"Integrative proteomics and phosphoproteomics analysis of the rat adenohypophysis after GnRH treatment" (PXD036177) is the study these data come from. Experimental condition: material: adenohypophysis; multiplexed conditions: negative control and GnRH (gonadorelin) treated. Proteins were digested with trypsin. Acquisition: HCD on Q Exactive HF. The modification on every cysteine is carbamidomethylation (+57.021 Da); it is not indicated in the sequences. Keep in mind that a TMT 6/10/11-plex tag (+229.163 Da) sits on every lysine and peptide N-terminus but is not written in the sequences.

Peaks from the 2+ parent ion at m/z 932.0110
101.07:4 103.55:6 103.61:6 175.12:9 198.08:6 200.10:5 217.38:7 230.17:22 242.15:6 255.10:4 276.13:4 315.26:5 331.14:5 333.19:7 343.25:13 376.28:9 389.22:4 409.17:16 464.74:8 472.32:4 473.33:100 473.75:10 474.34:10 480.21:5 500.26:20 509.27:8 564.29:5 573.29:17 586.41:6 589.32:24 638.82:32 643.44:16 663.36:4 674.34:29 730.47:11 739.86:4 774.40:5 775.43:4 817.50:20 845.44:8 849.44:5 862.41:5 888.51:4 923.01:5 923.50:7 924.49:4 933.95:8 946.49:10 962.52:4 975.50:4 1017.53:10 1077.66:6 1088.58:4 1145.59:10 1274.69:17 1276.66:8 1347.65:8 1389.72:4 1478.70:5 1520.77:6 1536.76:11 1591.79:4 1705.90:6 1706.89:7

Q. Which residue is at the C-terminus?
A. It is arginine (R).

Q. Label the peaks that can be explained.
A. 175.12: y1, 230.17: tag ion, 315.26: a1, 333.19: y3, 343.25: b1, 589.32: b3, 775.43: y7, 862.41: b6, 888.51: y8, 923.01: parent-H2O++, 923.50: parent-NH3++, 975.50: b7, 1088.58: b8, 1274.69: y12, 1389.72: y13, 1520.77: y14

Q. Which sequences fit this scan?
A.
1. LMDGSEILSLLESAR - very strong, 99%

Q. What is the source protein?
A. Erythrocyte membrane protein band 4.1-like 3 (Epb41l3, A6KF70), residues 808 to 822 (other genes whose proteins hold it: 1).

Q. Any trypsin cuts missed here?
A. Count: 0.

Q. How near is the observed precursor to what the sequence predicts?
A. The m/z should be 932.0084 in theory, so the error is +2.8 ppm.